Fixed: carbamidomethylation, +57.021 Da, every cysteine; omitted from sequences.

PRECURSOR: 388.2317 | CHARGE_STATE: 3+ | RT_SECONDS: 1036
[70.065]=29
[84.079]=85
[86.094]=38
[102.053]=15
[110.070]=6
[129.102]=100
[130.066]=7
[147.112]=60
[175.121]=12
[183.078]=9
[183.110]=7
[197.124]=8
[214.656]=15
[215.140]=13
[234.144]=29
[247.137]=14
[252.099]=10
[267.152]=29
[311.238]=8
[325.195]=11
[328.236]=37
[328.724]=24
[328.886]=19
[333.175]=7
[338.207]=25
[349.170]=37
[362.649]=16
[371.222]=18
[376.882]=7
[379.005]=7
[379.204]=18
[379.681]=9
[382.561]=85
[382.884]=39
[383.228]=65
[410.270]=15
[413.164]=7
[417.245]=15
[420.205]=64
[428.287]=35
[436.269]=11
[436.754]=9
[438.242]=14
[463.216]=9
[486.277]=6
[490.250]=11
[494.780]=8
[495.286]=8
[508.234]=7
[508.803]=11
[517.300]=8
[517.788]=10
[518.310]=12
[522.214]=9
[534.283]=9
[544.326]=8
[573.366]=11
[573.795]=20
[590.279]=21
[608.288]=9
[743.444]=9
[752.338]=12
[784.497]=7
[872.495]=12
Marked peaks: y1 +K (147.112); y4 +PAL (428.287); y7 +EVK (784.497); y8^2 +S (436.269); y9^2 +Y (517.788); b3 +KYS (379.204); b4 +E (508.234); y1-H2O (129.102); b5-NH3 (590.279); p-NH3^3 (382.561); imm(P) (70.065); imm(L/I) (86.094)
Sequence: KYSEVKPALK
Estimated confidence: very likely, 95%
Modifications: none
Elemental formula: C54H91N13O15
Monoisotopic mass: 1161.6758 Da
Explained intensity: 32%
Protein: 5-methyltetrahydropteroyltriglutamate--homocysteine S-methyltransferase (L484_003436, W9RLB1)
Location: 729-738
Measured neutral mass: 1161.673 Da
Residues the ladder does not order: V5-K6, P7-L9

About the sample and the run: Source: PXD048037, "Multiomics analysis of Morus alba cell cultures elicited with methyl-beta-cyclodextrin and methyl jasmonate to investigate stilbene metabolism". Sample: Morus alba. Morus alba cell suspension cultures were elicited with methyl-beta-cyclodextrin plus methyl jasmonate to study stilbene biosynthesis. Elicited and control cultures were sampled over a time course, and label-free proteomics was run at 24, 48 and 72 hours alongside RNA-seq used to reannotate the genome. Sample details: material: suspension culture cells; extract: total protein, phenol extraction, tryptic digest; treatment: control (unelicited); time: 72 h. Proteins were proteolysed with trypsin. Spectra were acquired by CID fragmentation; the instrument was 6550 iFunnel Q-TOF LC/MS.